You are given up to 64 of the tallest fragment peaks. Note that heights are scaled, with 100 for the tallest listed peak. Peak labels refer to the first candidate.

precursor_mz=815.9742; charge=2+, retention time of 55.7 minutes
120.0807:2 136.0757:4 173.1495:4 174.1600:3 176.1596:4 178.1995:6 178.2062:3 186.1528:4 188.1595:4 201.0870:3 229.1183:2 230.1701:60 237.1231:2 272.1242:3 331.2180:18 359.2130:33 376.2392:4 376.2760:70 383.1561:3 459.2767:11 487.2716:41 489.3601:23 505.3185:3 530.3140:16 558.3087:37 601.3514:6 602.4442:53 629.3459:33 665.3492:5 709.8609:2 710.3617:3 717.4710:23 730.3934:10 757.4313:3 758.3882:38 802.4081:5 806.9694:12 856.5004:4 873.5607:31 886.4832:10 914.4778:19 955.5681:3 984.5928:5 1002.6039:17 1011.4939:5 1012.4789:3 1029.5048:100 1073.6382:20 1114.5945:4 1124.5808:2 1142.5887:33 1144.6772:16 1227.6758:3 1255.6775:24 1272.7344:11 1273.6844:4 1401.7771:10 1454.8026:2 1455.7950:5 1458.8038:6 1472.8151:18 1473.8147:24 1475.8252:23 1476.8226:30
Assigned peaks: y1 at 376.2760 | y2 at 489.3601 | y3 at 602.4442 | y4 at 717.4710 | y6 at 873.5607 | y7 at 1002.6039 | y8 at 1073.6382 | y9 at 1144.6772 | y10 at 1272.7344 | b1 at 359.2130 | b2 at 487.2716 | b3 at 558.3087 | b4 at 629.3459 | b5 at 758.3882 | b7 at 914.4778 | b8 at 1029.5048 | b9 at 1142.5887 | b10 at 1255.6775 | y7-H2O at 984.5928 | b8-H2O at 1011.4939 | b8-NH3 at 1012.4789 | b9-H2O at 1124.5808 | a1 at 331.2180 | a2 at 459.2767 | a3 at 530.3140 | a4 at 601.3514 | a5 at 730.3934 | a7 at 886.4832 | a9 at 1114.5945 | a10 at 1227.6758 | precursor-H2O++ at 806.9694 | internal-AE at 201.0870 | internal-DL at 229.1183 | internal-AAE at 272.1242 | cleaved tag at 230.1701
Hits:
1. (tmt)-EQAAEGVDLIK(tmt) (confidence 99%)
Modified residues: a TMT 6/10/11-plex tag on the N-terminus and a TMT 6/10/11-plex tag on K11; Calculated monoisotopic mass: 1629.9343 Da; Bond coverage: 9 of 10; Residues the ladder does not order: G6-V7

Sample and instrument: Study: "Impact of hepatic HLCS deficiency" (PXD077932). The sample was prepared from Mus musculus. Recorded for this sample: run type: fraction series; material: liver; genotype: Hlcs floxed; time: 24 h fasted; tmt mix: eGFP-injected control and iCre-injected Hlcs liver knockout; fraction: 18. Proteolytic enzyme: trypsin. The mass spectrometer used was Orbitrap Fusion Lumos, with HCD as the fragmentation method.